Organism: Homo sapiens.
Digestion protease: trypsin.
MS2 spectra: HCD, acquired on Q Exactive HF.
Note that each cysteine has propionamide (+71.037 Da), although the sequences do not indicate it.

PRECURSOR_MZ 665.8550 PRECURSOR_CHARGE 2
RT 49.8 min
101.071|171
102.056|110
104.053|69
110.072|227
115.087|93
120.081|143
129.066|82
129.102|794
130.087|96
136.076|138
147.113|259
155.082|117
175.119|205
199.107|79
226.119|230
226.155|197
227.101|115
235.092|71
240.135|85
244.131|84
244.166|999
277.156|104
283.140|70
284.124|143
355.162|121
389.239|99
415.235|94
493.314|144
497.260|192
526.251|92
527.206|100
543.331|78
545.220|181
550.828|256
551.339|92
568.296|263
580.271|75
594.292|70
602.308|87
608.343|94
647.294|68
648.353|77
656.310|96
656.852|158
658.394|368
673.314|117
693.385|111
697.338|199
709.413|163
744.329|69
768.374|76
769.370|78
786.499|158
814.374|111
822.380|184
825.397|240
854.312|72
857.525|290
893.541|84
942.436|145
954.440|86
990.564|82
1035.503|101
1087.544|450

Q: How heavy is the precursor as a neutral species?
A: 1329.695 Da, found by subtracting 1.00728 from the m/z and multiplying the difference by 2.

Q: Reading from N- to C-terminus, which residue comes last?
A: Lysine (K).

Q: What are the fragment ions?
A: y1 at 147.113 | y2 at 244.166 | y6 at 658.394 | y8 at 857.525 | y9²⁺ at 493.314 | y10²⁺ at 550.828 | y11²⁺ at 608.343 | b5 at 545.220 | b6 at 673.314 | b10 at 1087.544 | y1-H2O at 129.102 | y1-NH3 at 130.087 | y2-H2O at 226.155 | b5-H2O at 527.206 | precursor-H2O²⁺ at 656.852 | int. PGFL at 415.235 | immonium F at 120.081

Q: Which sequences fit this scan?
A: DDDKAKPGFLPK
Confidence: secure, 99%
Other contenders: none